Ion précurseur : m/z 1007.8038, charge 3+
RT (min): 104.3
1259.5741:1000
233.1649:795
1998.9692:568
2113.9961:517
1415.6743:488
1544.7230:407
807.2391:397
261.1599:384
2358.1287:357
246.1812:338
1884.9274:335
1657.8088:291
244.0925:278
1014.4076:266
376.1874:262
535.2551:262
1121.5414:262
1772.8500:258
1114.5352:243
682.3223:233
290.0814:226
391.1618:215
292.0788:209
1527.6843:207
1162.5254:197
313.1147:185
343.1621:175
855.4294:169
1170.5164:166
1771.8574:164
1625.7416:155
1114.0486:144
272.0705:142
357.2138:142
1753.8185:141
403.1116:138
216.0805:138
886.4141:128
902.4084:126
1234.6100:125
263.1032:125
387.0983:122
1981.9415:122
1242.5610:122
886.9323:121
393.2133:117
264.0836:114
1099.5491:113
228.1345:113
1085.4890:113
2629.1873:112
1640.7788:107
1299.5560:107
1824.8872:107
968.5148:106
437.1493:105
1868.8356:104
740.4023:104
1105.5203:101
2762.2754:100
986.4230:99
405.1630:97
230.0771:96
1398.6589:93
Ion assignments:
  246.1812 y2+
  535.2551 y4+
  682.3223 y5+
  902.4084 y7+
  1162.5254 y9+
  1259.5741 y10+
  1415.6743 y11+
  1544.7230 y12+
  1657.8088 y13+
  1771.8574 y14+
  1884.9274 y15+
  1998.9692 y16+
  2113.9961 y17+
  1114.0486 y18++
  2358.1287 y19+
  261.1599 b2+
  376.1874 b3+
  357.2138 y3-H2O+
  1242.5610 y10-NH3+
  1398.6589 y11-NH3+
  1527.6843 y12-NH3+
  1640.7788 y13-NH3+
  1981.9415 y16-NH3+
  2629.1873 b21-H2O+
  233.1649 a2+
  228.1345 int(NL)
  230.0771 int(DN)
  244.0925 int(DQ)
  263.1032 int(FD)
  264.0836 int(C[Carbamidomethyl]M-CO)
  272.0705 int(C[Carbamidomethyl]E-H2O)
  290.0814 int(C[Carbamidomethyl]E)
  292.0788 int(C[Carbamidomethyl]M)
  343.1621 int(LDN)
  391.1618 int(FDQ)
  405.1630 int(C[Carbamidomethyl]ML)
  437.1493 int(FC[Carbamidomethyl]E)
  1772.8500 y14+ M+1
Peptide candidates: {"IFDQC[Carbamidomethyl]MLDNLNLERPPYGYFC[Carbamidomethyl]EVK": "99%"}
Calculated monoisotopic mass: 3020.3871 Da
Precursor mass error: +0.8 ppm
Matched intensity: 72%
Bonds covered: 17 of 23
Observed mass: 3020.390 Da
Residues whose order the peaks leave open: I1-F2, Q4-C5, P16-Y17, G18-Y19, C21-E22, V23-K24

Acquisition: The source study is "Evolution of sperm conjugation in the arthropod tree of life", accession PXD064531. Sample details: organism: Cuerna striata; material: spermatostyles (pooled from several males); extract: SDS-PAGE gel slice, in-gel tryptic digest; fraction: gel slice 4. The protein sample was treated with trypsin for digestion. Spectra were acquired on Orbitrap Fusion Lumos.